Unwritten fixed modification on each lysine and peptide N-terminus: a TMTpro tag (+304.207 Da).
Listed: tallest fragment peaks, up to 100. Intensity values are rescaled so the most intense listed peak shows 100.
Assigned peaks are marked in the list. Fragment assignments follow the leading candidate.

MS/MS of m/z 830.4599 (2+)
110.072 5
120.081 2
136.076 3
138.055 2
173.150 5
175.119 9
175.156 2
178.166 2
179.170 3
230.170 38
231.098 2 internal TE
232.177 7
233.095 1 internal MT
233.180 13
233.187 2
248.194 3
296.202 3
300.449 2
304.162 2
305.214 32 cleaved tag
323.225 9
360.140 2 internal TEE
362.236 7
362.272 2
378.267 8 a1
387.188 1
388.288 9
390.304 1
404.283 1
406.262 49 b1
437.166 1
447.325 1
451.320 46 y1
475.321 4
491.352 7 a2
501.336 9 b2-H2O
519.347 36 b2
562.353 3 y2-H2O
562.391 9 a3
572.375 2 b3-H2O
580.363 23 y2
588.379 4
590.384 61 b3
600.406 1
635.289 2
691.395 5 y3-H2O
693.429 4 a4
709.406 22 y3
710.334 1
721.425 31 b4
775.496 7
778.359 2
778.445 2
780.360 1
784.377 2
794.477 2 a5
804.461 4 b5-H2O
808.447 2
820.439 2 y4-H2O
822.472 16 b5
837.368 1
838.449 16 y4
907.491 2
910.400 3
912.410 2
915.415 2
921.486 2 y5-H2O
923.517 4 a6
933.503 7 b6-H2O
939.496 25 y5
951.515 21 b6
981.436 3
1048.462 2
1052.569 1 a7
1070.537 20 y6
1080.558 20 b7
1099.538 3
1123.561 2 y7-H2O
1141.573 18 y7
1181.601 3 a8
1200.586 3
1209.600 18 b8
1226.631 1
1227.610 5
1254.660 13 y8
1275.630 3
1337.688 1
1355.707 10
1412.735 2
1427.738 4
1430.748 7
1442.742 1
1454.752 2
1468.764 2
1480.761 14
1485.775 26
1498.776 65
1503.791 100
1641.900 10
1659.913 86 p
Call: TLAMTEEEK - almost certain
Chemical formula: C59[13C]14H124N12[15N]4O24S
Theoretical neutral mass: 1658.9046 Da
Precursor mass error: +0.4 ppm
Matched intensity: 59%
Cleavages seen: 8 of 8
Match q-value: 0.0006
Protein's organism: Homo sapiens
Neutral mass: 1658.905 Da
Termini: one end was not made by the enzyme
Stretches of unproven order: none

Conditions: organism=Homo sapiens. Digest: trypsin. Mass spectrometer: Q Exactive HF-X. Note that fragments of known charge are reported as if singly charged.